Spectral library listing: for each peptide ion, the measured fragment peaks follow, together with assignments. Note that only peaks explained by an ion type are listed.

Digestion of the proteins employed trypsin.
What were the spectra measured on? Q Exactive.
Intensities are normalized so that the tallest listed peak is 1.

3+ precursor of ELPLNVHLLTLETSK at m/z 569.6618
129.1025 0.15 y1-H2O
130.0864 0.10 y1-NH3
147.1129 0.13 y1
215.1393 1.00 a2
234.1447 0.15 y2
243.1338 0.25 b2
325.1870 0.24 internal PLN
335.1925 0.16 y3
424.2556 0.08 internal PLNV
464.2351 0.10 y4
561.3142 0.13 internal PLNVH
577.3191 0.08 y5
678.3675 0.20 y6
791.4507 0.25 y7
904.5355 0.16 y8
1041.5923 0.11 y9
Posterior probability: 99%

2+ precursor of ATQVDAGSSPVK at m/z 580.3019
84.0454 0.48 imm. Q-NH3
84.0817 0.39 imm. K-NH3
101.0718 1.00 imm. Q
129.1028 0.41 y1-H2O
145.0975 0.12 a2
147.1133 0.21 y1
155.0819 0.45 b2-H2O
283.1407 0.36 b3-H2O
301.1513 0.14 b3
343.2346 0.22 y3
574.3210 0.18 y6
645.3583 0.17 y7
760.3853 0.57 y8
859.4532 0.23 y9
970.4887 0.13 y10-NH3
Posterior probability: 99%